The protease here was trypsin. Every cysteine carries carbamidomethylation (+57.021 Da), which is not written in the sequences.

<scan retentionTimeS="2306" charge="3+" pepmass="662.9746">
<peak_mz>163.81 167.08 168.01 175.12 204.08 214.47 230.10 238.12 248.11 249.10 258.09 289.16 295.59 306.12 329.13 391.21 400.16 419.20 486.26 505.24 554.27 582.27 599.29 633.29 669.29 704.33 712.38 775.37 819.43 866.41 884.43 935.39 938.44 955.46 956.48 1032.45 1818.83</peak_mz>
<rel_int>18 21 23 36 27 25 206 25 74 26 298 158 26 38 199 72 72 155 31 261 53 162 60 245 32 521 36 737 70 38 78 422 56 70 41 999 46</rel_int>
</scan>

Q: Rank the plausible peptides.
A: QHGLYIDGAPCAAQSENR, 99%

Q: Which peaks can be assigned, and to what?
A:
mz,ion
175.12,y_1
230.10,int PC-CO
248.11,b_2-H2O
249.10,b_2-NH3
258.09,int PC
289.16,y_2
306.12,b_3-NH3
329.13,int APC
400.16,int APCA
419.20,b_4-NH3
505.24,y_4
582.27,b_5-NH3
599.29,b_5
633.29,y_5
704.33,y_6
712.38,b_6
775.37,y_7
866.41,b_8-H2O
884.43,b_8
935.39,y_8
938.44,b_9-NH3
955.46,b_9
1032.45,y_9